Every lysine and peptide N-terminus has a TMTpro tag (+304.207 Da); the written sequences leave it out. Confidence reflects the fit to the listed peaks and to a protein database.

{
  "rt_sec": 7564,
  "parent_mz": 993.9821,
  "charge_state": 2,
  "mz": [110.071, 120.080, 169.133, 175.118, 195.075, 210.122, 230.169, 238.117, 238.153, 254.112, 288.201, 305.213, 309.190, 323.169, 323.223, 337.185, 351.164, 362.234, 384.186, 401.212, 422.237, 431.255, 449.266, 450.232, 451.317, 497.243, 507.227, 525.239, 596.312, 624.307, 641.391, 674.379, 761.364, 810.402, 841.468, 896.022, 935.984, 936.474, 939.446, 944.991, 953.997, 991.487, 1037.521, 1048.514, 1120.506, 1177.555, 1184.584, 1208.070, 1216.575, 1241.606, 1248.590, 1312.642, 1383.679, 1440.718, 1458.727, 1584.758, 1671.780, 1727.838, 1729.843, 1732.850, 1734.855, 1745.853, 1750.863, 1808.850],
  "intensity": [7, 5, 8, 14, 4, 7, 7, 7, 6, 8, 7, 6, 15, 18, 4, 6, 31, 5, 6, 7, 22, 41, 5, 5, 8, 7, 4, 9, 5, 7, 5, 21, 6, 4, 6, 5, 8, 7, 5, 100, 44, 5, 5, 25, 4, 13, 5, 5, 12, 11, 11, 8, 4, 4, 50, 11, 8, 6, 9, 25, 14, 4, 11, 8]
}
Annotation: [(175.12, "y1 +R"), (401.21, "y3 +PE"), (991.49, "y8"), (1048.51, "y9 +G"), (1177.56, "y10 +E"), (1248.59, "y11 +A"), (1458.73, "y13 +PL"), (362.23, "b1 +G"), (810.40, "b5"), (939.45, "b6 +E"), (384.19, "y3-NH3"), (1440.72, "y13-H2O"), (431.26, "b2-H3PO4"), (641.39, "b4-H3PO4"), (841.47, "b6-H3PO4"), (944.99, "prec-H3PO4²⁺"), (120.08, "immonium F"), (305.21, "cleaved tag")]
Proposed peptides:
1. GS(ph)PLAEGPQAFFPER | 0.98
PTMs: phosphorylation on S2
Chemical formula: C81[13C]7H133N20[15N]2O28P
Precursor mass error: -3.8 ppm
Explained intensity: 41%
Bonds covered: 8 of 14
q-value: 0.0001
Stretches of unproven order: P3-L4, P8-F12, P13-E14

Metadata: Phosphoproteomics runs (pSer/pThr/pTyr) of TMT-labelled multiplexed samples, acquired in several TMT batches, each fractionated before LC-MS. Recorded for this sample: fraction: 7. Digested with trypsin. The data were collected using HCD fragmentation.